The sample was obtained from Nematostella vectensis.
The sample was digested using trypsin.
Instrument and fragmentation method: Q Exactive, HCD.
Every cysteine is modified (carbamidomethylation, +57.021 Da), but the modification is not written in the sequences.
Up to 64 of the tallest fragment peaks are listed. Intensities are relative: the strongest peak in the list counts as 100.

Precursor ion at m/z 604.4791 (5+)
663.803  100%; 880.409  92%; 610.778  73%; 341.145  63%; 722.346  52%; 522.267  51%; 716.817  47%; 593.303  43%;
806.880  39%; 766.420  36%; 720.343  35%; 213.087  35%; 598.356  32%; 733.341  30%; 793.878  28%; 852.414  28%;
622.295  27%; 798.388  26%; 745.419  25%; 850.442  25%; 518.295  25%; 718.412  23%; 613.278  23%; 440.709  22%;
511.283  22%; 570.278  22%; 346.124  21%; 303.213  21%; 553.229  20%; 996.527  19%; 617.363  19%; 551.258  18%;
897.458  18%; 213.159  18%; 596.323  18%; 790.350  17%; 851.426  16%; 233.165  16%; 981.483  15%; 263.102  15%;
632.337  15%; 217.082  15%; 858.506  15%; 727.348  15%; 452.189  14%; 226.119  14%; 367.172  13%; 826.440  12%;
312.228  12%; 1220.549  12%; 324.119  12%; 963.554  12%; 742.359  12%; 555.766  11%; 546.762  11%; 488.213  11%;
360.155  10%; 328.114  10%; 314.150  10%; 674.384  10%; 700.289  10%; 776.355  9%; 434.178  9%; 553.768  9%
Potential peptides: {"FREHYFPQDPDFITDEMKEAPSYR": 0.99}
Modifications: none
Intensity explained: 61%
Bond coverage: 14 of 23
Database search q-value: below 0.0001
From protein: Uncharacterized protein (NEMVEDRAFT_v1g60452, A7T4G1)
Protein's organism: Nematostella vectensis
Measured neutral mass: 3017.359 Da
Order not shown by the fragments: F1-H4, P7-D9, P10-D11, P21-R24
Matched peaks:
663.803  100% y11^2+; 880.409  92% b6; 610.778  73% b9^2+; 341.145  63% int PQD; 722.346  52% y6; 522.267  51% y4; 716.817  47% b11^2+; 593.303  43% y5;
806.880  39% ?; 766.420  36% ?; 720.343  35% y12^2+; 213.087  35% int DP; 598.356  32% ?; 733.341  30% b5; 793.878  28% y13^2+; 852.414  28% a6;
622.295  27% ?; 798.388  26% ?; 745.419  25% ?; 850.442  25% y7; 518.295  25% ?; 718.412  23% ?; 613.278  23% y10^2+; 440.709  22% b6^2+;
511.283  22% ?; 570.278  22% b4; 346.124  21% int TDE; 303.213  21% ?; 553.229  20% ?; 996.527  19% ?; 617.363  19% ?; 551.258  18% ?;
897.458  18% ?; 213.159  18% ?; 596.323  18% ?; 790.350  17% b12^2+; 851.426  16% ?; 233.165  16% ?; 981.483  15% y8; 263.102  15% int DF;
632.337  15% ?; 217.082  15% int TD; 858.506  15% ?; 727.348  15% ?; 452.189  14% ?; 226.119  14% int PQ; 367.172  13% b5^2+; 826.440  12% ?;
312.228  12% ?; 1220.549  12% b9; 324.119  12% ?; 963.554  12% ?; 742.359  12% ?; 555.766  11% y9^2+; 546.762  11% y9-H2O^2+; 488.213  11% int FPQD;
360.155  10% int PDF; 328.114  10% int DPD; 314.150  10% ?; 674.384  10% ?; 700.289  10% int PQDPDF; 776.355  9% ?; 434.178  9% ?; 553.768  9% ?